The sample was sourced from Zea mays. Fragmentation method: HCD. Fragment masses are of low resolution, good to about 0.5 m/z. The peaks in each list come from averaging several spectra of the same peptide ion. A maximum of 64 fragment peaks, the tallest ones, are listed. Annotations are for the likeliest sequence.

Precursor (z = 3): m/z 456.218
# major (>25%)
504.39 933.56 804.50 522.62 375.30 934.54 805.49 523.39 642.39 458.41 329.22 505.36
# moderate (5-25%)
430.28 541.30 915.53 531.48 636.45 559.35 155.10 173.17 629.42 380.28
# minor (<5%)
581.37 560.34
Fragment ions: 375.30 is y3 | 504.39 is y4 | 804.50 is y6 | 933.56 is y7 | 531.48 is y8++ | 915.53 is y7-H2O | 505.36 is y4 M+1 | 805.49 is y6 M+1 | 934.54 is y7 M+1
Peptide candidates:
  SFAQEYHEISR [high]
Bond coverage: 5 of 10
Order not shown by the fragments: S1-A3, Y6-H7, I9-R11